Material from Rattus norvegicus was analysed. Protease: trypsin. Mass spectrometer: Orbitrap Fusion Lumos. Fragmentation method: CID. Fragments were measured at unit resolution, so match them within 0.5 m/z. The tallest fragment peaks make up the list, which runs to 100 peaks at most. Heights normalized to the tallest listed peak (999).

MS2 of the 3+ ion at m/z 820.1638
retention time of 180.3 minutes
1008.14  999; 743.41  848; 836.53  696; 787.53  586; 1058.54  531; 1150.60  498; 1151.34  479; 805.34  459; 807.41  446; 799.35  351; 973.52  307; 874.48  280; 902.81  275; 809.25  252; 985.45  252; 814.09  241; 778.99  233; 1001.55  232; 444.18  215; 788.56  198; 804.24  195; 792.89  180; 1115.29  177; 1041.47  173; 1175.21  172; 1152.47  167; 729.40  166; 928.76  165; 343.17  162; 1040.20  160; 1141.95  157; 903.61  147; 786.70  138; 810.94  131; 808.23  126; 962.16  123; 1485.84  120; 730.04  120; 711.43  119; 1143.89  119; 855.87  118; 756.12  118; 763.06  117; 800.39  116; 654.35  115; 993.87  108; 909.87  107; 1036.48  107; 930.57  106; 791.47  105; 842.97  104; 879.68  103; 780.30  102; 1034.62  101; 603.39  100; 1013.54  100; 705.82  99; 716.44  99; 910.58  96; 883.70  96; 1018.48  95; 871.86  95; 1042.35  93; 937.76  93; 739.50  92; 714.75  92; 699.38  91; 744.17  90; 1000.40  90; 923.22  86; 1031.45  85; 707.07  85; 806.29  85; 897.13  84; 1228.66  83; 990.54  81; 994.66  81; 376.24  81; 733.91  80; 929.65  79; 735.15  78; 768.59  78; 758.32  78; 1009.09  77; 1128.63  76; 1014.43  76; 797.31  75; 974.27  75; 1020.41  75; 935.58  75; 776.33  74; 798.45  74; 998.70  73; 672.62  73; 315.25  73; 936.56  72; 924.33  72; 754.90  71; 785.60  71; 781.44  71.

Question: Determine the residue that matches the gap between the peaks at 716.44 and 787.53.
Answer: A residue mass of 71.04, that of alanine (A), matches the observed gap of 71.09.

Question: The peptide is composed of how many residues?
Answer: Number of residues: 16.

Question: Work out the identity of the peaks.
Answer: 376.24 -> y1 +K(+229.16), 603.39 -> y3 +NL, 716.44 -> y4 +L, 787.53 -> y5 +A, 1031.45 -> y7 +ED, 1485.84 -> y9 +PK(+229.16), 743.41 -> y9^2, 792.89 -> y10^2 +V, 1008.14 -> y14^2, 672.62 -> y14^3, 1058.54 -> y15^2 +T, 343.17 -> b1 +(+229.16)-L, 444.18 -> b2 +T, 654.35 -> b4 +PI, 711.43 -> b5 +G, 973.52 -> b7 +YV, 714.75 -> b9^2 +PK(+229.16), 778.99 -> b10^2 +E, 836.53 -> b11^2 +D, 928.76 -> b13^2 +AL, 985.45 -> b14^2 +N, 699.38 -> y4-NH3, 1013.54 -> y7-H2O, 315.25 -> a1, 874.48 -> b6 or y11^2, 788.56 -> y5 isotope, 1014.43 -> y7-H2O isotope

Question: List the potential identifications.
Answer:
* (+229.16)-LTPIGYVPK(+229.16)EDALNLK(+229.16) (0.99)

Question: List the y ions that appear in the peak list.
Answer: y1, y3, y4, y5, y7, y9, y10, y14 and y15.

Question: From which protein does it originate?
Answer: Phosphoenolpyruvate carboxykinase, cytosolic [GTP] (Pck1, P07379), residues 552 to 567.

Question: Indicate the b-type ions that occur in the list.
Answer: b1, b2, b4, b5, b7, b9, b10, b11, b13 and b14.